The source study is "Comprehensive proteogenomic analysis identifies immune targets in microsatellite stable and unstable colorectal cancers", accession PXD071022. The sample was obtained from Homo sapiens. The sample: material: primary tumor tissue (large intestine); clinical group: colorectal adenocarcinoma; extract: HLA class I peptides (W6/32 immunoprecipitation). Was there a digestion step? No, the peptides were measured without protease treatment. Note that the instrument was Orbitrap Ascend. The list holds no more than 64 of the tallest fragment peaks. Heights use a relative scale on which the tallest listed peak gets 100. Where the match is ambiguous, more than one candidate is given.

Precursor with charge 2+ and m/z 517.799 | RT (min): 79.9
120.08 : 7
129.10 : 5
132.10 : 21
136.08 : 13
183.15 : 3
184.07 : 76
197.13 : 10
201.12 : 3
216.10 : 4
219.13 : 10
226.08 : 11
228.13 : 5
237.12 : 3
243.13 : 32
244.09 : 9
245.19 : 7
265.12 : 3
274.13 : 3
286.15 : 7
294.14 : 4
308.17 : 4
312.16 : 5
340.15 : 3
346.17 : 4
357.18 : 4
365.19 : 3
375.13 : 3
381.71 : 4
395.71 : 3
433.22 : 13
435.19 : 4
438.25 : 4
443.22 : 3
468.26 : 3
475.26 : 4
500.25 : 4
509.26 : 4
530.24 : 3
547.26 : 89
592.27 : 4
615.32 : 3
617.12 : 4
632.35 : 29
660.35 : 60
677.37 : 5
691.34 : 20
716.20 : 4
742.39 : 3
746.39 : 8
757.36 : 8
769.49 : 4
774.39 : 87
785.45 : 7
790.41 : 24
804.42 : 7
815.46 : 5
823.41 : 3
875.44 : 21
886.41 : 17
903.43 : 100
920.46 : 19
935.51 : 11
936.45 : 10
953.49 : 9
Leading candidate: VPLDHEVLL (0.90)
Cleavages seen: 5 of 8 | Observed mass: 1033.583 Da
Fragment matches: 132.10 -> y1+ +L; 245.19 -> y2+ +L; 935.51 -> y8+; 468.26 -> y8++; 197.13 -> b2+ +VP; 691.34 -> b6+; 346.17 -> b6++; 790.41 -> b7+ +V; 395.71 -> b7++